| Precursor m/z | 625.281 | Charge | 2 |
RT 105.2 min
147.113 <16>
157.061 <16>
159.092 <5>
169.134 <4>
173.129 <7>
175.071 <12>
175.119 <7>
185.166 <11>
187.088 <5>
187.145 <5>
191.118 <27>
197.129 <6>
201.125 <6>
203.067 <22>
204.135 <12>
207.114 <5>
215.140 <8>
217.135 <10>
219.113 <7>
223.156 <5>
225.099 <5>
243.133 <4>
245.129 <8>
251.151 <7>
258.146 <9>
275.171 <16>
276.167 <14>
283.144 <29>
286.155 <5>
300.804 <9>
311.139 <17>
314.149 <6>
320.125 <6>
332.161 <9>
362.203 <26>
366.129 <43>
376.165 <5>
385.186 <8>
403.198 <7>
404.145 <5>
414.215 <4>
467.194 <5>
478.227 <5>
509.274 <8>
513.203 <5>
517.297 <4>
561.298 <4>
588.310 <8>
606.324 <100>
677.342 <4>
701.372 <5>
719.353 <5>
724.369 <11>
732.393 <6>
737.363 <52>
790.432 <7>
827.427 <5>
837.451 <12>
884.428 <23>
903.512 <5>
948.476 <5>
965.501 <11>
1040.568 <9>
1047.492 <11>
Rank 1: SDYFMPFSAGK (confidence 99%)
Modifications: none; Molecular formula: C58H80N12O17S; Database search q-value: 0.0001; Order taken from the database: S1-D2
Fragment matches: 147.113 [y1]; 175.071 [a2]; 203.067 [b2]; 204.135 [y2]; 217.135 [int PF-CO]; 245.129 [int PF]; 258.146 [y3-NH3]; 275.171 [y3]; 283.144 [int YF-CO]; 311.139 [int YF]; 314.149 [int PFS-H2O]; 332.161 [int PFS]; 362.203 [y4]; 366.129 [b3]; 376.165 [int FMP]; 403.198 [int PFSA]; 509.274 [y5]; 513.203 [b4]; 588.310 [y6-H2O]; 606.324 [y6]; 719.353 [y7-H2O]; 737.363 [y7]; 884.428 [y8]; 1047.492 [y9]
Probable co-eluting peptide: VWQLYIGDTR, charge 2, m/z 625.83; its peaks: 175.119 [y1]; 276.167 [y2]; 286.155 [b2]; 414.215 [b3]; 561.298 [y5]; 837.451 [y7]; 965.501 [y8]

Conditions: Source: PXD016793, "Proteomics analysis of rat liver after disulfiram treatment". Sampled organism(s): Rattus norvegicus. Liver homogenized in sodium deoxycholate buffer, reduced/alkylated (TCEP, chloroacetamide), trypsin digested, SDB-RPS StageTip cleanup; nanoLC C18 120 min gradient, Q Exactive HF-X DDA top20 HCD positive mode; MaxQuant LFQ. Experimental condition: strain: Sprague-Dawley; material: liver; treatment: none (standard diet alone); dose: 0 mg/kg body weight; medium: standard diet; time: 12 weeks. Enzyme: trypsin. The method of fragmentation was HCD.